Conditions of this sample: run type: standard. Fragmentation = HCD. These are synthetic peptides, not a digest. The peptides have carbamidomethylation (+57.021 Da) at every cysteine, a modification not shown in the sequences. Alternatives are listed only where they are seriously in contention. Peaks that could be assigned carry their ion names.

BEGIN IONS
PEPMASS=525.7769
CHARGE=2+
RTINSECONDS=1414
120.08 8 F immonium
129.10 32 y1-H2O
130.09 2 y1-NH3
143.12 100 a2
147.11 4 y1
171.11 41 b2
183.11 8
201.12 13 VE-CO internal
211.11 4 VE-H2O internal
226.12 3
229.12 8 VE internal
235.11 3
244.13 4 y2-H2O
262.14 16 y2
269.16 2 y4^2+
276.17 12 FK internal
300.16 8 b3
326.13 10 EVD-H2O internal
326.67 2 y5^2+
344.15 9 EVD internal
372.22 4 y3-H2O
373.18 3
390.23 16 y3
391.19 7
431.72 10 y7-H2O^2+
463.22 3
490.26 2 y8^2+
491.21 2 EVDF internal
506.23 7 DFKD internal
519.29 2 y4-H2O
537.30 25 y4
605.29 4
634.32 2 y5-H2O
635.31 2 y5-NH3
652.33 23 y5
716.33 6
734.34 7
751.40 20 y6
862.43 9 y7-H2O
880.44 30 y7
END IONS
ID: AVEVDFKDK, probability 99%
Calculated mass: 1049.5393 Da
Matched intensity: 91%
Measured neutral mass: 1049.539 Da
Residues the ladder does not order: none